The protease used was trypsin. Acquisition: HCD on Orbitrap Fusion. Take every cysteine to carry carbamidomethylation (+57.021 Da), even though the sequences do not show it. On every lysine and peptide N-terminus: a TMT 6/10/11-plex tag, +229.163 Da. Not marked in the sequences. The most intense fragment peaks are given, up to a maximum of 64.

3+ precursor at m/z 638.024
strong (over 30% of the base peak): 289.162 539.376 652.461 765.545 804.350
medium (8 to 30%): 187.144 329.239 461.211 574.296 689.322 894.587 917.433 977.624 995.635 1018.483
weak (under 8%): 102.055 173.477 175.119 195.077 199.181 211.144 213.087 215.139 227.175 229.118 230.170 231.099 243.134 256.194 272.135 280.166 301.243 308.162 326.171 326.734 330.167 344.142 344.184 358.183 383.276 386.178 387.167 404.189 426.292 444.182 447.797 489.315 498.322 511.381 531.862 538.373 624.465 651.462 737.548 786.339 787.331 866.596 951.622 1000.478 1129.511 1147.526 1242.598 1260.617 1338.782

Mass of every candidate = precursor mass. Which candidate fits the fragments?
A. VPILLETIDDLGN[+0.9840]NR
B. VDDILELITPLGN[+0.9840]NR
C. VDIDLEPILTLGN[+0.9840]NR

It is A, VPILLETIDDLGN[+0.9840]NR.

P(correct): 99%
Interpreted peaks:
imm E 102.055
y1 175.119
int TI-28 187.144
int IL-28 199.181
int PI 211.144
int ET-18 213.087
int TI 215.139
int IL 227.175
int ID 229.118
cleaved tag 230.170
int ET 231.099
int LE 243.134
y2-17 272.135
y2 289.162
a1 301.243
int LET-18 326.171
b1 329.239
int TID 330.167
int LET 344.184
y3-18 386.178
y3-17 387.167
y3 404.189
b2 426.292
y4-17 444.182
y4 461.211
a3 511.381
b3 539.376
y5 574.296
a4 624.465
b4 652.461
y6 689.322
a5 737.548
b5 765.545
y7-18 786.339
y7 804.350
a6 866.596
b6 894.587
y8 917.433
b7-18 977.624
b7 995.635
y9-18 1000.478
y9 1018.483
y10-18 1129.511
y10 1147.526
y11-18 1242.598
y11 1260.617
b10 1338.782